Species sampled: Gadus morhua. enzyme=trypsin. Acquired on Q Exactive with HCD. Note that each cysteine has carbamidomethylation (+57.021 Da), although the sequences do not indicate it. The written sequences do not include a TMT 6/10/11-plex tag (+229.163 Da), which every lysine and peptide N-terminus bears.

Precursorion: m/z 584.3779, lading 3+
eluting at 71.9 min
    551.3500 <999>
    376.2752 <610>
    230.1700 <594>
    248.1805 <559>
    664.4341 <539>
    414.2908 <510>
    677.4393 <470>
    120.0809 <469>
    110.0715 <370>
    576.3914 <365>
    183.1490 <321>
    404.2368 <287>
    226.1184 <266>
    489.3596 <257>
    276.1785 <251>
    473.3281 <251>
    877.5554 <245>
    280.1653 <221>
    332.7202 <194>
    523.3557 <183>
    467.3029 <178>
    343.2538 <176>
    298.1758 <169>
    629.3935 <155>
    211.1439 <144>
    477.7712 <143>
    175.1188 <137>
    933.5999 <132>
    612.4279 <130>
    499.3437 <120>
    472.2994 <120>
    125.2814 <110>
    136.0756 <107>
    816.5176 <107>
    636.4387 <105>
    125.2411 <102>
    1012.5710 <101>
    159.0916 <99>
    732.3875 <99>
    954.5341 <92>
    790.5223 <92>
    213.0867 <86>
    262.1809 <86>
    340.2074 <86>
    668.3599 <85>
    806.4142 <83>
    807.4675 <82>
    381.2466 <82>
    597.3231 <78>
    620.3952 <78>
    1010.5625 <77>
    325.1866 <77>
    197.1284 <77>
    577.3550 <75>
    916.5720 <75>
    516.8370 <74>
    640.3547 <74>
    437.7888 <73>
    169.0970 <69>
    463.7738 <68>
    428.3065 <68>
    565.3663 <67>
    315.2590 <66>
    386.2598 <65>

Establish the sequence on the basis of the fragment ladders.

A precursor at m/z 584.3779 with charge 3+ means a neutral mass of 1750.112 Da.

Series: y; read from: C-terminus; start: water plus a proton (19.018):
y1 376.2752: +357.2574 = K(+229.16)
y2 489.3596: +113.0844 = L/I
y3 576.3914: +87.0318 = S
y4 677.4393: +101.0479 = T
y5 790.5223: +113.0830 = L/I
y6 877.5554: +87.0331 = S
Step from the last y ion to MH+: 873.56 = unidentified residues

Starting from a proton (1.007), the b series reads from the N-terminus:
b1 343.2538: +342.2465 = L/I with the terminal +229.16
b2 414.2908: +71.0370 = A
b3 551.3500: +137.0592 = H
b4 664.4341: +113.0841 = L/I

b 664.4341 plus y 877.5554 differs from the neutral mass plus two protons by 210.14 = a gap, perhaps L/I + P

That gives LAHL(210.14 Da)SLTSLK; these steps do not settle the rest. L stands for leucine or isoleucine, which have the same mass.

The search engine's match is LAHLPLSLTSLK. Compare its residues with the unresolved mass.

210.14 = PL (calculated 210.137)
Whole peptide: calculated 1750.112 Da, measured 1750.112.

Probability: 99%
Explained peaks:
* 110.0715 = Imm-H
* 183.1490 = internal LP-CO
* 211.1439 = internal LP
* 230.1700 = cleaved tag
* 276.1785 = b3^2
* 280.1653 = internal PLS-H2O
* 298.1758 = internal PLS
* 315.2590 = a1
* 332.7202 = b4^2
* 343.2538 = b1
* 376.2752 = y1
* 381.2466 = b5^2
* 414.2908 = b2
* 437.7888 = b6^2
* 472.2994 = b7-H2O^2
* 489.3596 = y2
* 523.3557 = a3
* 551.3500 = b3
* 576.3914 = y3
* 636.4387 = a4
* 664.4341 = b4
* 677.4393 = y4
* 790.5223 = y5
* 877.5554 = y6